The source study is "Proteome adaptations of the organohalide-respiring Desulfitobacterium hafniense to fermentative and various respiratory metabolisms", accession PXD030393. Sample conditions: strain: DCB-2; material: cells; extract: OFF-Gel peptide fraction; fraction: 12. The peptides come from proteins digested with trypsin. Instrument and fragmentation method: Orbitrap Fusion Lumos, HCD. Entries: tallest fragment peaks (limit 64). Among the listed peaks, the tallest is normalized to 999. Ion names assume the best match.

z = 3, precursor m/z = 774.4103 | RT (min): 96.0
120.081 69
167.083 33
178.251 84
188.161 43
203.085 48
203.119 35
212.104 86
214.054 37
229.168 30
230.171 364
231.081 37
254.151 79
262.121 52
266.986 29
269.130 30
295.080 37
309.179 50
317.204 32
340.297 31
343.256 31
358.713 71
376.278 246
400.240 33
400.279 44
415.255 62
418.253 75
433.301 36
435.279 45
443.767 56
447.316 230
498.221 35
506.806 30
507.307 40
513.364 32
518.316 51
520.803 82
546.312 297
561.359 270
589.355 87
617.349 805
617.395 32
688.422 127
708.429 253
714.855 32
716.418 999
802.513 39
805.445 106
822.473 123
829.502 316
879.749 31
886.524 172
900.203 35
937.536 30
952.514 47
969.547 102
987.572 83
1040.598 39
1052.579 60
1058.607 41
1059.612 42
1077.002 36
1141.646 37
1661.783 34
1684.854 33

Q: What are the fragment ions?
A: {"y1 +K(+229.16)": 376.278, "y2 +A": 447.316, "y3 +N": 561.359, "y4 +F": 708.429, "y5 +N": 822.473, "y6 +F": 969.547, "b1 +(+229.16)-S": 317.204, "b2 +T": 418.253, "b3 +Q": 546.312, "b4 +A": 617.349, "b5 +V": 716.418, "b6 +I": 829.502, "b7 +G": 886.524, "b8 +T": 987.572, "b9 +A": 1058.607, "y5-NH3": 805.445, "y6-NH3": 952.514, "y7-CH4SO": 1052.579, "b2-H2O": 400.240, "b9-H2O": 1040.598, "b10-CH4SO": 1141.646, "a3": 518.316, "a4": 589.355, "a5": 688.422, "int. FN": 262.121, "int. M(+15.99)M(+15.99)": 295.080, "imm. F": 120.081, "whole tag": 230.171, "b9 M+1": 1059.612}

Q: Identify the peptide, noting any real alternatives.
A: (+229.16)-STQAVIGTAM(+15.99)M(+15.99)FNFNAK(+229.16)
ID confidence: 99%
Other candidates: -

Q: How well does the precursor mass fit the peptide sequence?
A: The deviation from the calculated m/z of 774.4060 is +5.6 ppm.

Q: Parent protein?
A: GCN5-related N-acetyltransferase (Dhaf_2123, B8FS21), residues 76 to 92.